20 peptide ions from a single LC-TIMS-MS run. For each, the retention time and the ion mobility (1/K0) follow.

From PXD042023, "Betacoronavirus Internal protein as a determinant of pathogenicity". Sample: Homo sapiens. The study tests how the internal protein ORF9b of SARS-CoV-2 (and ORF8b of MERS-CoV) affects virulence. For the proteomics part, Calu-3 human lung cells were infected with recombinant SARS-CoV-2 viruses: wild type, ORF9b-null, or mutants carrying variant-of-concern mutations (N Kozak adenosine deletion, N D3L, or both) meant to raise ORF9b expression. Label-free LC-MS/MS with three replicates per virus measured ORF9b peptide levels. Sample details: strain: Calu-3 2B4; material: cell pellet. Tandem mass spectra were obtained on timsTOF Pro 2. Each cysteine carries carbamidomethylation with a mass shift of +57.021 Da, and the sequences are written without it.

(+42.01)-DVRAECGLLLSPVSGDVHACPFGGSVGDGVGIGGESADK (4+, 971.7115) RT 36.6 min; 1/K0 = 1.098
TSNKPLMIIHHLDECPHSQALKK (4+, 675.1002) RT 22.7 min; 1/K0 = 0.919
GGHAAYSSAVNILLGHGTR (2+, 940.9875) RT 33.8 min; 1/K0 = 1.189
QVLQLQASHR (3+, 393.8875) RT 16.1 min; 1/K0 = 0.723
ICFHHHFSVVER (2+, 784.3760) RT 19.6 min; 1/K0 = 1.027
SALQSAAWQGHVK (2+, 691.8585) RT 20.5 min; 1/K0 = 1.019
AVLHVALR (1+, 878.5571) RT 21.3 min; 1/K0 = 1.208
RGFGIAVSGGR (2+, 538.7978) RT 19.5 min; 1/K0 = 0.869
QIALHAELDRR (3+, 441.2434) RT 18.6 min; 1/K0 = 0.757
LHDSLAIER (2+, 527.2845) RT 18.1 min; 1/K0 = 0.853
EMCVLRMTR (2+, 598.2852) RT 28.7 min; 1/K0 = 0.913
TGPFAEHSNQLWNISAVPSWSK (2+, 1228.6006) RT 44.3 min; 1/K0 = 1.321
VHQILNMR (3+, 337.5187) RT 17.1 min; 1/K0 = 0.690
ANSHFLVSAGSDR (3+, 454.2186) RT 17.9 min; 1/K0 = 0.744
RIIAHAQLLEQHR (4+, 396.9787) RT 15.3 min; 1/K0 = 0.746
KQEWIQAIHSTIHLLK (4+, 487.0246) RT 38.1 min; 1/K0 = 0.775
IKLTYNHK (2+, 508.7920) RT 9.5 min; 1/K0 = 0.842
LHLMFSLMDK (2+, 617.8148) RT 41.5 min; 1/K0 = 0.917
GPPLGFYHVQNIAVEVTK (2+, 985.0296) RT 41.0 min; 1/K0 = 1.225
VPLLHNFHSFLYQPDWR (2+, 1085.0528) RT 43.2 min; 1/K0 = 1.234